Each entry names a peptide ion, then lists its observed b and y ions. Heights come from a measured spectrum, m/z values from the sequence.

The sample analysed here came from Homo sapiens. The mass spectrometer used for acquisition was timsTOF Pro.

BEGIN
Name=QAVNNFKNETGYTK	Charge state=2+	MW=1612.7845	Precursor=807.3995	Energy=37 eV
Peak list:
569.2930 | 100 (y5)
674.3256 | 69 (b6)
812.3785 | 51 (y7)
940.4734 | 32 (y8)
1087.5419 | 54 (y9)
1315.6277 | 40 (y11)
END

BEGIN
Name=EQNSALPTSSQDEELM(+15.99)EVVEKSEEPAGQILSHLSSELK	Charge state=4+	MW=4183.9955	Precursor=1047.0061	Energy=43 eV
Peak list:
260.1969 | 100 (y2)
372.1514 | 38 (b3)
459.1834 | 48 (b4)
530.2205 | 44 (b5)
563.3035 | 60 (y5)
643.3046 | 63 (b6)
656.3670 | 76 (y12 2+)
676.3876 | 75 (y6)
740.3574 | 41 (b7)
740.4119 | 71 (y14 2+)
813.4465 | 33 (y7)
869.4545 | 63 (y16 2+)
1013.5626 | 45 (y9)
1041.5393 | 62 (y19 2+)
1140.6077 | 78 (y21 2+)
1205.1290 | 47 (y22 2+)
END

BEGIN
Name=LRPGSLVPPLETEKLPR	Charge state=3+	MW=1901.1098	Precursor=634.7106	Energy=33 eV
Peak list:
270.1924 | 58 (b2)
272.1717 | 28 (y2)
312.6950 | 64 (b6 2+)
362.2292 | 75 (b7 2+)
372.2242 | 23 (y6 2+)
385.2558 | 42 (y3)
410.7556 | 49 (b8 2+)
424.2667 | 5 (b4)
459.2820 | 46 (b9 2+)
511.2987 | 36 (b5)
513.3508 | 20 (y4)
541.8138 | 41 (y9 2+)
590.3402 | 73 (y10 2+)
624.3828 | 100 (b6)
630.8691 | 42 (b12 2+)
642.3933 | 39 (y5)
723.4512 | 71 (b7)
743.4410 | 34 (y6)
815.9800 | 33 (b15 2+)
816.9696 | 54 (y15 2+)
872.4836 | 56 (y7)
985.5677 | 23 (y8)
1030.6407 | 34 (b10)
1082.6205 | 31 (y9)
1159.6833 | 17 (b11)
1179.6732 | 23 (y10)
END